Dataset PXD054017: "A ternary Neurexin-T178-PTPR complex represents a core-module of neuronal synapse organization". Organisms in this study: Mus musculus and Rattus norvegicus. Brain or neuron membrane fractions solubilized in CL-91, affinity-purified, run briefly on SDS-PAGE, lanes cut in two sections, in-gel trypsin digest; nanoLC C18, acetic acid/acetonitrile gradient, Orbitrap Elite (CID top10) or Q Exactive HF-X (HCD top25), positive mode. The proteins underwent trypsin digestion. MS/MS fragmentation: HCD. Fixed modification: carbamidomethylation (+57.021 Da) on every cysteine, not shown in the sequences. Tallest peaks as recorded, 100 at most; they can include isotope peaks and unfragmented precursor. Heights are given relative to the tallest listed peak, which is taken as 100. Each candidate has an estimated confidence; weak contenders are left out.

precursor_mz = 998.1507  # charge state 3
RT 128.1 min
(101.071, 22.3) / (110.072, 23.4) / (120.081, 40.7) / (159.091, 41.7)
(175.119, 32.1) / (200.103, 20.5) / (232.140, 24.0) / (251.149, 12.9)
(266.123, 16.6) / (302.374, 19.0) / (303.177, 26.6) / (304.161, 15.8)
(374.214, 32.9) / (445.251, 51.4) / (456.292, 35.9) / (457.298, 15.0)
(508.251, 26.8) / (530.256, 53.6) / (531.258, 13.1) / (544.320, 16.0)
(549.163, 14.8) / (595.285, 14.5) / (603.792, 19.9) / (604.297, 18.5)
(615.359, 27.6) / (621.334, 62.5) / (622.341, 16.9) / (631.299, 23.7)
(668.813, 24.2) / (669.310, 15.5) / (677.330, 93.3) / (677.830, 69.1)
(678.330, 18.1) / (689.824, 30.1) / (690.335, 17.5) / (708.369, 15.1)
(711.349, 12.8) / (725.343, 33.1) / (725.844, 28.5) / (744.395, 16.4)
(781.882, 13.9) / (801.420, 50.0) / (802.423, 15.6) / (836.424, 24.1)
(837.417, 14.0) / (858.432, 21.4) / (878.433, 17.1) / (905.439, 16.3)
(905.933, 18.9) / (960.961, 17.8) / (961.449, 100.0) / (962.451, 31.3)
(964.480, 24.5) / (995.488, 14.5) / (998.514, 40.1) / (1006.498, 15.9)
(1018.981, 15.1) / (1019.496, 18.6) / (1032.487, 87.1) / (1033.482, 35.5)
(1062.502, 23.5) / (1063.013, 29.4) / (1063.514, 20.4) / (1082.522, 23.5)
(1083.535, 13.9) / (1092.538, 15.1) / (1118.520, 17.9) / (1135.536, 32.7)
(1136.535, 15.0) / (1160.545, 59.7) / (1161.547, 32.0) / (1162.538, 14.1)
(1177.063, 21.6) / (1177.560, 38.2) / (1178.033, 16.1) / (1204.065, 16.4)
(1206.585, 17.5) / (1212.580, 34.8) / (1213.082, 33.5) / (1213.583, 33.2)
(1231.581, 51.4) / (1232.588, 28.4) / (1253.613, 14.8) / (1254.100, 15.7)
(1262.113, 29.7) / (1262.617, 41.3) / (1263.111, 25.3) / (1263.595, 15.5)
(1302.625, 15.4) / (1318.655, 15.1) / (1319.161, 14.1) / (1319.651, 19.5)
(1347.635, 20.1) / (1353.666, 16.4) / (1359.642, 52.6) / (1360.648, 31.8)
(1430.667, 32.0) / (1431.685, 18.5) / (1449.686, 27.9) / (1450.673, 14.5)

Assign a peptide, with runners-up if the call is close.
LHQGAEELGAEWGALAGAAQACGEAVAAAGR, 99%

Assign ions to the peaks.
175.119 (y1); 232.140 (y2); 303.177 (y3); 374.214 (y4); 445.251 (y5); 544.320 (y6); 615.359 (y7); 744.395 (y8); 801.420 (y9); 961.449 (y10); 1032.487 (y11); 1160.545 (y12); 1231.581 (y13); 1302.625 (y14); 1359.642 (y15); 1430.667 (y16); 251.149 (b2); 878.433 (b8); 1006.498 (b10); 1135.536 (b11); 689.824 (b13 2+); 1449.686 (b14); 725.343 (b14 2+); 781.882 (b15 2+); 1118.520 (b11-NH3); 200.103 (AQ internal); 101.071 (Q immonium); 110.072 (H immonium); 159.091 (W immonium); 690.335 (b13 2+ 13C); 725.844 (b14 2+ 13C); 802.423 (y9 13C); 962.451 (y10 13C); 1033.482 (y11 13C); 1136.535 (b11 13C); 1161.547 (y12 13C); 1162.538 (y12 13C2); 1232.588 (y13 13C); 1360.648 (y15 13C); 1431.685 (y16 13C); 1450.673 (b14 13C)
Another precursor seems to contribute: HQELLSQQQNFIVATQSVQSFLDQHSHNLTPEER (4+, m/z 998.00): 266.123 (b2); 304.161 (y2); 508.251 (b4); 530.256 (y4); 621.334 (b5); 631.299 (y5); 708.369 (b6); 836.424 (b7); 858.432 (y7); 964.480 (b8); 995.488 (y8); 1082.522 (y9); 1092.538 (b9); 1206.585 (b10); 1347.635 (y11); 1353.666 (b11)